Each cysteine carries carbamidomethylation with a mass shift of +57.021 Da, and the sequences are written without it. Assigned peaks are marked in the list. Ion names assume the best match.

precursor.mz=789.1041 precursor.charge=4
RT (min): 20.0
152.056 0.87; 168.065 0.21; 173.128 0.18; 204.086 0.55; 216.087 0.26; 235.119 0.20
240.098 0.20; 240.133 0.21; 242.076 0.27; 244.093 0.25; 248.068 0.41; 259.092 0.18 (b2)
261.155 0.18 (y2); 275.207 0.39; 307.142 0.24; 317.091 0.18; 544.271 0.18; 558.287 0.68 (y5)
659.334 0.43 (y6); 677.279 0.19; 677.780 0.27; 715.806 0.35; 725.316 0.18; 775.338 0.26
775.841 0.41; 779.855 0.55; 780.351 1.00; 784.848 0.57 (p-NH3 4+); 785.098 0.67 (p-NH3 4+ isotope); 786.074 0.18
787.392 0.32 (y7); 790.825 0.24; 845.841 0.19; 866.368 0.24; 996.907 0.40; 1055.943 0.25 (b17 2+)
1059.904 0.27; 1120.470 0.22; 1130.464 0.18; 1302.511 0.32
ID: EEEKM(ox)QVDQEEPHVEEQQQQTPAENK (60%); else something unlisted (40%)

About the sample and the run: Digested with trypsin. Ion dissociation was performed by HCD.